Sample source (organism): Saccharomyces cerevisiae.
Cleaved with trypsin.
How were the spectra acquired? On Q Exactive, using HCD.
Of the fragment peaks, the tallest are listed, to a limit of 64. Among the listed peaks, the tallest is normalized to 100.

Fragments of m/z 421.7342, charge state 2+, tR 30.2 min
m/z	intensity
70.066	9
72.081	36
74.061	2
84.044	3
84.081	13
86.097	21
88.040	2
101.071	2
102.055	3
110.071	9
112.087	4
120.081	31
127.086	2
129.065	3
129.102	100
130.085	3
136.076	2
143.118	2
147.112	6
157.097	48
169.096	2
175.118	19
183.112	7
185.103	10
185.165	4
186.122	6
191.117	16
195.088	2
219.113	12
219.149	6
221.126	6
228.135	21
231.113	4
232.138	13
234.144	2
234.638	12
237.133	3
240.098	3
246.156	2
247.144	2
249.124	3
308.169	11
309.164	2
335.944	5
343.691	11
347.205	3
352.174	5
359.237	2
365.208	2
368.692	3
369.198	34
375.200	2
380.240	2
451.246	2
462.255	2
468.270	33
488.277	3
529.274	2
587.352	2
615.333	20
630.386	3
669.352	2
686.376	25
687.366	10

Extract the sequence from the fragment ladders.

With m/z 421.7342 and charge 2+, the precursor has a neutral mass of 841.454 Da.

y series read C-terminus first; origin at water plus a proton (19.018):
y1 175.118: +156.100 = R
y2 232.138: +57.020 = G
y3 369.198: +137.060 = H
y4 468.270: +99.072 = V
y5 615.333: +147.063 = F
y6 686.376: +71.043 = A
MH+ - last y ion: 156.09 = a gap (could be R, or G + V, in either order)

The b ladder begins at 1.007 (a proton) and is read from the N-terminus:
b 157.097: +156.090 = a gap (could be R, or G + V, in either order)
b 228.135: +71.038 = A
b 375.200: +147.065 = F

Combined: <156.090>AFVHGR. These steps give only the mass of each gap.

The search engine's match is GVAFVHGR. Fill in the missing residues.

156.090 = GV (calculated 156.090)
The peptide's calculated mass is 841.456 Da.

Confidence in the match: almost certain, 99%
Peak assignments: a(2) (129.102), b(2) (157.097), V immonium (72.081), y(3) (369.198), y(4) (468.270), F immonium (120.081), y(6) (686.376), b(3) (228.135), y(5) (615.333), y(1) (175.118), AF-CO internal (191.117), y(2) (232.138), AF internal (219.113), y(4)++ (234.638), y(6)++ (343.691), y(5)++ (308.169), H immonium (110.071), FV-CO internal (219.149), y(3)-NH3 (352.174), R-NH3 immonium (112.087), VH internal (237.133), a(4) (347.205), b(4) (375.200), FV internal (247.144), HG internal (195.088), y(6)-NH3 (669.352), y(4)-NH3 (451.246)